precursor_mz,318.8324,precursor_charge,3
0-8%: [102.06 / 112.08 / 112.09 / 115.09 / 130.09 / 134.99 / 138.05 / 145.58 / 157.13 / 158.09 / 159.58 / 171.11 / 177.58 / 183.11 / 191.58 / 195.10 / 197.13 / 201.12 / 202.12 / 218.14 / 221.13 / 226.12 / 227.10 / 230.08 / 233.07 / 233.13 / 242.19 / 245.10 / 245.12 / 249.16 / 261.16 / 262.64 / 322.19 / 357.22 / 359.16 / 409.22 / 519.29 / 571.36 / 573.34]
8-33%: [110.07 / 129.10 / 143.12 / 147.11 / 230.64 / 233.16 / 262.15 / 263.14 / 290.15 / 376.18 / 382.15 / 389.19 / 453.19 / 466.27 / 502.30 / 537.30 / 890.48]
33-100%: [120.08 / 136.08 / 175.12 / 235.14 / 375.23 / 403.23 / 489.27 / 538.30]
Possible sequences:
  (+26.02)-AM(+15.99)HAVIDR (80%)
Marked peaks: imm(H) = 110.07 | imm(R-NH3) = 112.09 | y1-NH3 = 158.09 | y1 = 175.12 | b3++ = 191.58 | y3++ = 202.12 | b4++ = 227.10 | b2 = 245.10 | y2 = 290.15 | b3 = 382.15 | b4-CH4SO = 389.19 | y3 = 403.23 | b4 = 453.19 | y4 = 502.30 | y5 = 573.34

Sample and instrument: Sample source (organism): Nicotiana benthamiana. Recorded for this sample: material: leaf nuclear fractions and isolated Cajal bodies; extract: fluorescence-activated sorted nuclei and particles, crosslink reversed; method: label-free, Orbitrap Exploris 480, top20 HCD; pooled peak list. Protease used: trypsin. Note that fragments of known charge are reported as if singly charged.